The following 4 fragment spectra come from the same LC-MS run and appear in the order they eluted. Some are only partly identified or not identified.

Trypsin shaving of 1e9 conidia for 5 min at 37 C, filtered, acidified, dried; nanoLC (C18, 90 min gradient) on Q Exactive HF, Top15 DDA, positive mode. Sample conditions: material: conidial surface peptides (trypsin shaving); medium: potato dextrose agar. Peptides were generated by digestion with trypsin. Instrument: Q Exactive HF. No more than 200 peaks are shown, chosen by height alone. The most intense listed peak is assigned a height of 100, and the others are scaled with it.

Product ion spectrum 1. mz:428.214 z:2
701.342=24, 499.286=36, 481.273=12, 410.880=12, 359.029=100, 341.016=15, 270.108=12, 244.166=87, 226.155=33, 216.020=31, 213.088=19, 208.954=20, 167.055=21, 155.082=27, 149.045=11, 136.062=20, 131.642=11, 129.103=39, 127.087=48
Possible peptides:
1. GPDSPGTPK, firm, 99%
Chemical formula: C36H58N10O14; Theoretical neutral mass: 854.4134 Da; Cleavage: one end was not made by the enzyme
Peak labels: a(2) = 127.087 | y(1)-18 = 129.103 | b(2) = 155.082 | int PD = 213.088 | y(2)-18 = 226.155 | y(2) = 244.166 | b(3) = 270.108 | y(5)-18 = 481.273 | y(5) = 499.286 | y(7) = 701.342

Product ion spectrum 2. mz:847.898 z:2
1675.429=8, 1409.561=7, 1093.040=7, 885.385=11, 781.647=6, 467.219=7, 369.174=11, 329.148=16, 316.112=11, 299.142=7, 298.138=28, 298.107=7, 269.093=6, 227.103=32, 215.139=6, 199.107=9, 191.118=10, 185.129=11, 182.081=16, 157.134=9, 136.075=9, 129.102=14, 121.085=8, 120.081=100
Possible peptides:
1. AIINGEGDDLPEAAFY, good, 85%
Chemical formula: C76H111N17O27; Theoretical neutral mass: 1693.7835 Da; Cleavage: one end was not made by the enzyme
Peak labels: imm(F) = 120.081 | imm(F) isotope = 121.085 | imm(Y) = 136.075 | a(2) = 157.134 | y(1) = 182.081 | b(2) = 185.129 | int PE-28 = 199.107 | int PE = 227.103 | int PEA = 298.138 | int PEA isotope = 299.142 | y(2) = 329.148 | int PEAA = 369.174 | b(9) = 885.385

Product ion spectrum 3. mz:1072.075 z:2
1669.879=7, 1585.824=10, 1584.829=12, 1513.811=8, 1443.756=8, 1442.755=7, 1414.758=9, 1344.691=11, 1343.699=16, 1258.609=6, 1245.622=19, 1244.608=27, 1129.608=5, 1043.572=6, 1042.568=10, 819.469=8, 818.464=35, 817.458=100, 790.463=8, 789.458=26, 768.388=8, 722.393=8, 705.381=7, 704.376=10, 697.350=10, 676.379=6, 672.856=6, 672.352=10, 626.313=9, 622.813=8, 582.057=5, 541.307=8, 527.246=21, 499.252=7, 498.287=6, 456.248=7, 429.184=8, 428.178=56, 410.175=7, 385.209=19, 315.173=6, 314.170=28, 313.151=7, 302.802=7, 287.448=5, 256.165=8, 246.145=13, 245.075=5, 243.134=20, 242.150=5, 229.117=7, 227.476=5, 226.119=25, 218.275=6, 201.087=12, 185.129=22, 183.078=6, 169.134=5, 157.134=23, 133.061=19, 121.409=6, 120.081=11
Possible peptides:
1. ALAERYLPQSDVVAAIEALN, firm, 99%
Chemical formula: C95H155N25O31; Theoretical neutral mass: 2142.1321 Da; Cleavage: one end was not made by the enzyme
Peak labels: y(1) = 133.061 | a(2) = 157.134 | int AE-18 = 183.078 | b(2) = 185.129 | int AE = 201.087 | int PQ = 226.119 | y(2)-17 = 229.117 | int VAA = 242.150 | int IE = 243.134 | y(2) = 246.145 | b(3) = 256.165 | int PQS = 313.151 | int LAE = 314.170 | int LAE isotope = 315.173 | b(4) = 385.209 | int PQSD = 428.178 | int PQSD isotope = 429.184 | int PQSDV = 527.246 | b(5) = 541.307 | b(11)^2 = 622.813 | int PQSDVV = 626.313 | b(12)^2 = 672.352 | b(12)^2 isotope = 672.856 | a(6) = 676.379 | b(6) = 704.376 | b(6) isotope = 705.381 | a(7) = 789.458 | a(7) isotope = 790.463 | b(7) = 817.458 | b(7) isotope = 818.464 | b(7) 2nd isotope = 819.469 | b(9) = 1042.568 | b(9) isotope = 1043.572 | b(10) = 1129.608 | b(11) = 1244.608 | b(12) = 1343.699 | b(12) isotope = 1344.691 | b(13) = 1442.755 | b(13) isotope = 1443.756 | b(14) = 1513.811 | b(15) = 1584.829 | b(15) isotope = 1585.824

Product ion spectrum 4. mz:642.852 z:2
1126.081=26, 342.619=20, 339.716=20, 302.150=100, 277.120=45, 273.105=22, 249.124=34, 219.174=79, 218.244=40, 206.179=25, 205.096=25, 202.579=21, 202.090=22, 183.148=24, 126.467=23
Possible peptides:
1. EFVVGLGPIAPW, fair, 75%
Peak labels: y(1) = 205.096 | a(2) = 249.124 | b(2) = 277.120 | y(2) = 302.150